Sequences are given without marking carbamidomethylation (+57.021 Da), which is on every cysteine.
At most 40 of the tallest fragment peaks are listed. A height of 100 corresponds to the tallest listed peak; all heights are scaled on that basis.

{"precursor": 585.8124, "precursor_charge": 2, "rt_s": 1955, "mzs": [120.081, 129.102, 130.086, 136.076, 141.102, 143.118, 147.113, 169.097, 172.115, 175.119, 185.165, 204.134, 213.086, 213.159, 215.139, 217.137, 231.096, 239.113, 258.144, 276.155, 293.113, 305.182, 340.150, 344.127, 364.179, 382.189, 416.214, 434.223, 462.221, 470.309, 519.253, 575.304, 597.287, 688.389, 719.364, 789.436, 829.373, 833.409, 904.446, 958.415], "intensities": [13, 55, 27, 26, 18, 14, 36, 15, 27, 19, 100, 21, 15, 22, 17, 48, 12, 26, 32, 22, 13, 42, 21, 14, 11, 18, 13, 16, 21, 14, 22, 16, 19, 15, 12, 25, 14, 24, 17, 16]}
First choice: MIHTLLGEEK
Match confidence: 99%
Modified residues: none
Mass error: -1.0 ppm
Intensity explained: 35%
Bonds covered: 6 of 9
From protein: Aminopeptidase N (pepN, B4EVC1)
Location: 390-399
Taxon: Proteus mirabilis
Precursor neutral mass: 1169.610 Da
Peak identities: y1-H2O at 129.102; y1-NH3 at 130.086; y1 at 147.113; a2 at 217.137; y2-H2O at 258.144; y2 at 276.155; b3-H2O at 364.179; b3 at 382.189; y4 at 462.221; y5 at 575.304; y6 at 688.389; y7 at 789.436
Likely co-fragmented peptide: VIETMYETGK/2 at m/z 585.79, with y2 at 204.134; b2 at 213.159; y3 at 305.182; y4 at 434.223; y5 at 597.287; y7 at 829.373; y8 at 958.415

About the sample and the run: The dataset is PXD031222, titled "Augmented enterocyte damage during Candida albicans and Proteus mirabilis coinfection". Organisms in this study: Candida albicans and Proteus mirabilis HI4320. Recorded for this sample: strain: HI4320; medium: KBM cell culture medium; treatment: none (unconditioned medium); time: 5 h. Digestion: trypsin. The data come from Q Exactive HF.